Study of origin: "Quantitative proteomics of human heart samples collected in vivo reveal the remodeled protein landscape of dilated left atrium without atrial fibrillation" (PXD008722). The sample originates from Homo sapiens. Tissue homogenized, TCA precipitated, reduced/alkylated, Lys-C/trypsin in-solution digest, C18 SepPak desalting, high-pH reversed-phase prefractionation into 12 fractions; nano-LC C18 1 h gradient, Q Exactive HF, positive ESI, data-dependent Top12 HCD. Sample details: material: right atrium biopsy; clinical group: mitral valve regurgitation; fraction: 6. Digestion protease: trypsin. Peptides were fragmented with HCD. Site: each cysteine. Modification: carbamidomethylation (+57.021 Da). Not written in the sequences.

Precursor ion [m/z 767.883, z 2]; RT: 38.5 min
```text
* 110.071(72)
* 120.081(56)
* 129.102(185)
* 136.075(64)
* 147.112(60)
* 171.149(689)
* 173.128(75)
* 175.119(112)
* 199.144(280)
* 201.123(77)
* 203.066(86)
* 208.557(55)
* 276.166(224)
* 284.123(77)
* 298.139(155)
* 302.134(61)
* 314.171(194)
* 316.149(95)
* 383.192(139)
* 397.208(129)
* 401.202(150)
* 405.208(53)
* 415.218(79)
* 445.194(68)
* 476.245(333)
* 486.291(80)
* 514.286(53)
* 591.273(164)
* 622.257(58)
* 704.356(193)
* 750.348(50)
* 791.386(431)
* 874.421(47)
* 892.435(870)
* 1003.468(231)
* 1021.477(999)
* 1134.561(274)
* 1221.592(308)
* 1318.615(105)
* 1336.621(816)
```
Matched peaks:
y1 +R 175.119
y2 +T 276.166
y3 +E 405.208
y4 +A 476.245
y5 +D 591.273
y6 +L 704.356
y7 +S 791.386
y8 +T 892.435
y9 +Q(deam) 1021.477
y10 +L 1134.561
y11 +S 1221.592
y12 +D 1336.621
b2 +VV 199.144
b3 +D 314.171
b4 +S 401.202
b5 +L 514.286
y8-H2O 874.421
y9-H2O 1003.468
y12-H2O 1318.615
b4-H2O 383.192
a2 171.149
a5 486.291
internal SL-CO 173.128
internal SL 201.123
internal DS 203.066
internal VDS-H2O 284.123
internal DSL-H2O 298.139
internal VDS 302.134
internal DSL 316.149
internal VDSL 415.218
internal DSLQ(deam) 445.194
Best hit: VVDSLQ(deam)TSLDAETR - near certain
PTMs: deamidation on Q6
Chemical formula: C63H107N17O27
Share of listed intensity explained: 91%
Observed mass: 1533.751 Da